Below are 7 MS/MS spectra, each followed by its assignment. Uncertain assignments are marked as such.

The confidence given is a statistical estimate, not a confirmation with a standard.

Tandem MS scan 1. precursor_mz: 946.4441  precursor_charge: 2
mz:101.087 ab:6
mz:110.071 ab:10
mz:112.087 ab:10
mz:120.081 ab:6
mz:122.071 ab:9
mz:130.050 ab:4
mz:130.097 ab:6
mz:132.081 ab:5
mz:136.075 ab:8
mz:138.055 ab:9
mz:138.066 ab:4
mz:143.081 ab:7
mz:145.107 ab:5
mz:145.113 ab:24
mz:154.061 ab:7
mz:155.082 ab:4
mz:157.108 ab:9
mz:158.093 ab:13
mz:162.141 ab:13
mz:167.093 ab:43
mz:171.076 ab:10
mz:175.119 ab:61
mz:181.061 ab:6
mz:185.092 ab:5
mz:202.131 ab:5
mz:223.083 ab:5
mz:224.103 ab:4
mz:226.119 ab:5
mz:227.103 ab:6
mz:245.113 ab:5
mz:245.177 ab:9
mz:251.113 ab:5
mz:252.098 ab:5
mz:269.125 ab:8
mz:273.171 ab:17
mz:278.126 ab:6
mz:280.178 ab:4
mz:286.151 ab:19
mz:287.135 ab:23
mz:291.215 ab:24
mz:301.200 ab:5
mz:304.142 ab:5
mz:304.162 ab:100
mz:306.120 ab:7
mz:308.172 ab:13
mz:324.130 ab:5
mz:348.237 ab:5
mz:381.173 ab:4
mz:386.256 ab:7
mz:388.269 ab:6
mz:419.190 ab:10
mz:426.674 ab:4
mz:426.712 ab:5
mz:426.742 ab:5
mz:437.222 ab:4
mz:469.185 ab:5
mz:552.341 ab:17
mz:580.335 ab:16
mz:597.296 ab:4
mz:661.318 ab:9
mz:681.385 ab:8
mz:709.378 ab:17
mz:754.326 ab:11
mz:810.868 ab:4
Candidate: [+144.1021]-QLH[+57.0215]EYETELEDER [75%]
Observed mass: 1890.874 Da
Assignments:
175.119,y1+
304.162,y2+
419.190,y3+
661.318,y5+
273.171,b1+
386.256,b2+
580.335,b3+
709.378,b4+
157.108,y1-H2O+
158.093,y1-NH3+
286.151,y2-H2O+
287.135,y2-NH3+
245.177,a1+
552.341,a3+
681.385,a4+
280.178,internal LH[+57.0215]-CO
306.120,internal H[+57.0215]E-H2O
308.172,internal LH[+57.0215]
324.130,internal H[+57.0215]E
110.071,immonium H
112.087,immonium R-NH3
136.075,immonium Y

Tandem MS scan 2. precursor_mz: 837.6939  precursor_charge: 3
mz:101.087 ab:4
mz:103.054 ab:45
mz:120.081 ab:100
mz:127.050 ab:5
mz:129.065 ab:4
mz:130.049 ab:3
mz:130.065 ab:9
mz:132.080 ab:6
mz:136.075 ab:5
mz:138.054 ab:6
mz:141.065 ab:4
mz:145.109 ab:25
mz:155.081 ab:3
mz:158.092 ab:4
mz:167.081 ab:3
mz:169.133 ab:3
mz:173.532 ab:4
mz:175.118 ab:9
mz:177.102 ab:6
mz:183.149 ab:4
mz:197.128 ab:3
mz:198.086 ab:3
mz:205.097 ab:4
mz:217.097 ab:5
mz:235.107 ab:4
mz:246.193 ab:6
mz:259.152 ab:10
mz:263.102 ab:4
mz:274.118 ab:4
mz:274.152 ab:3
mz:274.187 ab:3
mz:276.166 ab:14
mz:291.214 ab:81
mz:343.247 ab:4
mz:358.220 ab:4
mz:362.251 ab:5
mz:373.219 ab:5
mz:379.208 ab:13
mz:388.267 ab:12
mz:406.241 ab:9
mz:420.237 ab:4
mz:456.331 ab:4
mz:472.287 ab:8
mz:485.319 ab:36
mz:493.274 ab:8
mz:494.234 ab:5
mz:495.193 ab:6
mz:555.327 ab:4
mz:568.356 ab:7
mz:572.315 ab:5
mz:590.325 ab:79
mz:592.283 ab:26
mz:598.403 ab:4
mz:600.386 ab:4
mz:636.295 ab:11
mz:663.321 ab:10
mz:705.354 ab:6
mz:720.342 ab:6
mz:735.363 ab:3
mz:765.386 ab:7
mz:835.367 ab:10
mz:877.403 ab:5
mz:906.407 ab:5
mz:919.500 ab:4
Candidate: [+144.1021]-FAGGDAGDAFDGFDFGDDPSDK[+144.1021] [90%]
Backbone bonds with an ion: 12 of 21 | Observed mass: 2510.060 Da | Specificity: one end was not made by the enzyme
Assignments:
291.214,y1+
406.241,y2+
493.274,y3+
590.325,y4+
705.354,y5+
877.403,y7+
420.237,b3+
592.283,b5+
663.321,b6+
720.342,b7+
835.367,b8+
906.407,b9+
274.187,y1-NH3+
572.315,y4-H2O+
129.065,internal AG
177.102,internal GF-CO
205.097,internal GF
235.107,internal FD-CO
263.102,internal FD
120.081,immonium F
145.109,intact tag

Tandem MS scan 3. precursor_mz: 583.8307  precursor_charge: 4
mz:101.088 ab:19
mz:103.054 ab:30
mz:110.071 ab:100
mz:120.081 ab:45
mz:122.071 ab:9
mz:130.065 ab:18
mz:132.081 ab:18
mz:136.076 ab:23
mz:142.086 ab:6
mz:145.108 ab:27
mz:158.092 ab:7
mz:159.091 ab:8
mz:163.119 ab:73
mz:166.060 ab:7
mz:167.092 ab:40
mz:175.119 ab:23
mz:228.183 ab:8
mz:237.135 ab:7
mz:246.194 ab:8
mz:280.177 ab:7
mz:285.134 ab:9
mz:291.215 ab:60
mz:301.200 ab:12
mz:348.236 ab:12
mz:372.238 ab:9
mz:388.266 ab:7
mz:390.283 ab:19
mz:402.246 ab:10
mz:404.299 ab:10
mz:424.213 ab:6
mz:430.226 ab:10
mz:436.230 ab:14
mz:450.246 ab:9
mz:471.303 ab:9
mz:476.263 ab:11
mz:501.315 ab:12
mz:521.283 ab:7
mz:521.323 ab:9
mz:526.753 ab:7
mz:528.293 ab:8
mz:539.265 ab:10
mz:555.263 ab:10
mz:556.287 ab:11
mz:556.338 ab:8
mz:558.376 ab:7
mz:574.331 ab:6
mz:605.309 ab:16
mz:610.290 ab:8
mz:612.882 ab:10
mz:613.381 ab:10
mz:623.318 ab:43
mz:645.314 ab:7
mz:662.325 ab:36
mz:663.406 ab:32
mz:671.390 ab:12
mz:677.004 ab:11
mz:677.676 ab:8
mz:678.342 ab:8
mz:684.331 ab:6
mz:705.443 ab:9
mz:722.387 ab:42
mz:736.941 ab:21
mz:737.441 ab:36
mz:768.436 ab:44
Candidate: [+144.1021]-VYSEVHFTLAK[+144.1021]PPSVVNR picked at isotope +1 [99%]
Backbone bonds with an ion: 10 of 17 | Observed mass: 2331.294 Da (M+1 peak)
Assignments:
175.119,y1+
574.331,y5+
671.390,y6+
768.436,y7+
556.338,y9++
612.882,y10++
663.406,y11++
736.941,y12++
623.318,b4+
722.387,b5+
430.226,b6++
158.092,y1-NH3+
476.263,b3-H2O+
605.309,b4-H2O+
558.376,internal TLAK[+144.1021]
110.071,immonium H
120.081,immonium F
136.076,immonium Y
145.108,intact tag
613.381,y10++ 13C
737.441,y12++ 13C

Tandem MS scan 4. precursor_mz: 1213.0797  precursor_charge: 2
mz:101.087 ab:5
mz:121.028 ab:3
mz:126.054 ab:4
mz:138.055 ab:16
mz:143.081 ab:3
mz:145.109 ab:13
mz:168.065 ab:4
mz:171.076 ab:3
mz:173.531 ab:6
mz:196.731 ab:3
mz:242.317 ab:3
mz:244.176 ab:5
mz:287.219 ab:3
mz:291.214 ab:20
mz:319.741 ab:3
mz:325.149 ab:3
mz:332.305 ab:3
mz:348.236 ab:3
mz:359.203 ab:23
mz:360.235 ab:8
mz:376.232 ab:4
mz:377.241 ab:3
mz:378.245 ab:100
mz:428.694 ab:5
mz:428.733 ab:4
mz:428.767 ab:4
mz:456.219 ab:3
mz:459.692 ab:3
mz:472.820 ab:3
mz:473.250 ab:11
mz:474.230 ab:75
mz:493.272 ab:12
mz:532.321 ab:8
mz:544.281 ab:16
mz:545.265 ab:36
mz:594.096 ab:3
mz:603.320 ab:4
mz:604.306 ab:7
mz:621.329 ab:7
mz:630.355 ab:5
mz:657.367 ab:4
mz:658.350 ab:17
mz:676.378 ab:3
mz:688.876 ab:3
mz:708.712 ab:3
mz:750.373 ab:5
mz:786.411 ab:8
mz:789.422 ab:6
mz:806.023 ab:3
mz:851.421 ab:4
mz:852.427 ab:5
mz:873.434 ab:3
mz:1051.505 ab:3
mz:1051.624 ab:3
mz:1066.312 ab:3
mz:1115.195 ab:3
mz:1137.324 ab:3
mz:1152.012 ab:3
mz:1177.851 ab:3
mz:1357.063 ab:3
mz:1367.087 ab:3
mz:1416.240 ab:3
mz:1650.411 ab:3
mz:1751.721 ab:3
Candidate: [+144.1021]-VDN[+0.9840]ALQSGNSQESVTEQDSK[+144.1021] [98%]
Backbone bonds with an ion: 13 of 19 | Observed mass: 2424.145 Da
Assignments:
291.214,y1+
378.245,y2+
493.272,y3+
621.329,y4+
750.373,y5+
851.421,y6+
244.176,b1+
359.203,b2+
474.230,b3+
545.265,b4+
658.350,b5+
786.411,b6+
873.434,b7+
360.235,y2-H2O+
603.320,y4-H2O+
604.306,y4-NH3+
456.219,b3-H2O+
630.355,a5+
145.109,intact tag

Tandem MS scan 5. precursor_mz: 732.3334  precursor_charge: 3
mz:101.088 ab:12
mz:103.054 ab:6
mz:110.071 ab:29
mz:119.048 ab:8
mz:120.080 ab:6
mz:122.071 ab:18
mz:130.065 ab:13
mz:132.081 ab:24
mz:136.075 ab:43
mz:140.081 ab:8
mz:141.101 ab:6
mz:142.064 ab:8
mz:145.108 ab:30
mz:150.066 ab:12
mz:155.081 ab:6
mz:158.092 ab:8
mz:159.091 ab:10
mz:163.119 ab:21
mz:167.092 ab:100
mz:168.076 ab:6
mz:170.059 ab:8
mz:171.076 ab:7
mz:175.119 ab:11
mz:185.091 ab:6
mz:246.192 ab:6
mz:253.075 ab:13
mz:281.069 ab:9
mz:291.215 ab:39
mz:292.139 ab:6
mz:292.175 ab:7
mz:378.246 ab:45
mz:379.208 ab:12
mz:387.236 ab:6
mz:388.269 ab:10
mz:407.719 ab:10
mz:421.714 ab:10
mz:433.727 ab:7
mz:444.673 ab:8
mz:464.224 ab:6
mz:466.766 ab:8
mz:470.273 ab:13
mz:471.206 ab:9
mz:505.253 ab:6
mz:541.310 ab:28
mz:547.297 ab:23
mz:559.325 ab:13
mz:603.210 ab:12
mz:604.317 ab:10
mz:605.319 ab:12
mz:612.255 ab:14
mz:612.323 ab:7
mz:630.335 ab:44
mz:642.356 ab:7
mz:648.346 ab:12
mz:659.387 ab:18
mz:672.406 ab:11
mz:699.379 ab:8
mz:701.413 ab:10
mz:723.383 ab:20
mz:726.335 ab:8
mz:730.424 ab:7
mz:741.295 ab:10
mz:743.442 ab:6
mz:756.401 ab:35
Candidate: [+144.1021]-FSPATH[+57.0215]PSEGLEENYC[+57.0215]R [75%]; or [+144.1021]-FSPATHPSEGLE[+57.0215]ENYC[+57.0215]R [5%]; or [+144.1021]-FSPATHPSE[+57.0215]GLEENYC[+57.0215]R [5%]
Observed mass: 2193.978 Da
Assignments, taking the likeliest candidate:
175.119,y1+
168.076,y2++
612.255,y4+
741.295,y5+
292.175,b1+
379.208,b2+
547.297,b4+
648.346,b5+
421.714,b6++
158.092,y1-NH3+
630.335,b5-H2O+
726.335,precursor-H2O+++
464.224,internal PATH[+57.0215]
110.071,immonium H
120.080,immonium F
136.075,immonium Y
145.108,intact tag

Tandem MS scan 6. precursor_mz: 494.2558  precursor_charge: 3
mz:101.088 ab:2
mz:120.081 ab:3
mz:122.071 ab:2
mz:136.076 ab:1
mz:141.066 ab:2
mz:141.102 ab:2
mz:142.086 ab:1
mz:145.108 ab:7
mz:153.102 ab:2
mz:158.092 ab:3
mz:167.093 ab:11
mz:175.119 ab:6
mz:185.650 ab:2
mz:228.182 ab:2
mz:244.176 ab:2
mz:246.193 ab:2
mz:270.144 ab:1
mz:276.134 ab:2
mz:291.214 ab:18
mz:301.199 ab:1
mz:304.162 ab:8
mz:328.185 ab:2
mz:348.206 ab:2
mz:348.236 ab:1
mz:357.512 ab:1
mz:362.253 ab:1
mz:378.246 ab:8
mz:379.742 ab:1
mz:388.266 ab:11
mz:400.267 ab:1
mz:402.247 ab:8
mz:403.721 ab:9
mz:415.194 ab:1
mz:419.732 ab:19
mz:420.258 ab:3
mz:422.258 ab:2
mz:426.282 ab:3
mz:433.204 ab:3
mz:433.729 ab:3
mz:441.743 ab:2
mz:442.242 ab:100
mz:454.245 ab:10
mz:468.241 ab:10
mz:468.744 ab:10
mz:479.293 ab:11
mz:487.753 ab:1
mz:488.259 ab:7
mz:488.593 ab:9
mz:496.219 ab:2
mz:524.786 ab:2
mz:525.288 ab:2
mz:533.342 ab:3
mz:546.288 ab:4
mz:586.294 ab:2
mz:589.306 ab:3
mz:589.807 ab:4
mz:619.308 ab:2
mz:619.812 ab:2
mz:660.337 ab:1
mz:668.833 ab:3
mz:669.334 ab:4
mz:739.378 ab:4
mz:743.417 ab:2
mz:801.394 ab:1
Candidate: [+144.1021]-K[+144.1021]YDE[-18.0106]ELEER [65%]; or [+144.1021]-K[+144.1021]YD[-18.0106]EELEER [15%]; or [+144.1021]-K[+144.1021]YDEE[-18.0106]LEER [5%]
Observed mass: 1479.746 Da
Assignments, taking the likeliest candidate:
175.119,y1+
304.162,y2+
433.204,y3+
546.288,y4+
348.206,b3++
403.721,b4++
468.241,b5++
524.786,b6++
589.306,b7++
158.092,y1-NH3+
415.194,y3-H2O+
488.259,precursor-H2O+++
136.076,immonium Y
468.744,b5++ 13C
488.593,precursor-H2O+++ 13C
525.288,b6++ 13C
589.807,b7++ 13C

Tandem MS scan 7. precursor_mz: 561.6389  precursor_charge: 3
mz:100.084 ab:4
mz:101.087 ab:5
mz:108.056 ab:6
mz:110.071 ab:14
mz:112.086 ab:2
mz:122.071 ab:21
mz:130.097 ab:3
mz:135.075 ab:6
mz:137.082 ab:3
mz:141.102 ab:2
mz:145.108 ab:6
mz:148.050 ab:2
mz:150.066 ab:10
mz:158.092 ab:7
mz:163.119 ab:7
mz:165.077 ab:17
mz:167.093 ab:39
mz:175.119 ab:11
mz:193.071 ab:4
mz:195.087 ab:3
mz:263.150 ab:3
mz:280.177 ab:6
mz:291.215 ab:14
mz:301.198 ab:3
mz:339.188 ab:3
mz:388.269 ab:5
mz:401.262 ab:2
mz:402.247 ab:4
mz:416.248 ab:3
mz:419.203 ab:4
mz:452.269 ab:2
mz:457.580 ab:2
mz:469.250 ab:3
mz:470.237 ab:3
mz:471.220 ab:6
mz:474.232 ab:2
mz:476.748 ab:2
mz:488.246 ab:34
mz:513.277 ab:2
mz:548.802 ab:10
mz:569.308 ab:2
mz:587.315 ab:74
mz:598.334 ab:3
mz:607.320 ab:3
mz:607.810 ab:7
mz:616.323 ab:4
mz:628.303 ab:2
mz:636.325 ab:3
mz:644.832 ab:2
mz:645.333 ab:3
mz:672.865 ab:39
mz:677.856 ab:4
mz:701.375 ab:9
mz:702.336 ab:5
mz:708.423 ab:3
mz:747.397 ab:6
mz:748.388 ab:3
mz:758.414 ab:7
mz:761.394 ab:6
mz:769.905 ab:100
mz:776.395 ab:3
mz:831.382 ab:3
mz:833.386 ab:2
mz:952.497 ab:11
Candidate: [+144.1021]-H[+57.0215]IQK[+144.1021]EDVPSER [90%]
Backbone bonds with an ion: 7 of 10 | Observed mass: 1681.895 Da
Assignments:
175.119,y1+
488.246,y4+
587.315,y5+
702.336,y6+
831.382,y7+
616.323,y9++
672.865,y10++
339.188,b1+
452.269,b2+
548.802,b6++
598.334,b7++
158.092,y1-NH3+
470.237,y4-H2O+
471.220,y4-NH3+
569.308,y5-H2O+
607.320,y9-H2O++
607.810,y9-NH3++
645.333,internal QK[+144.1021]ED
110.071,immonium H
112.086,immonium R-NH3
145.108,intact tag

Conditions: Origin (species): Homo sapiens. Digestion was done with trypsin. Spectra were recorded on LTQ Orbitrap using HCD fragmentation.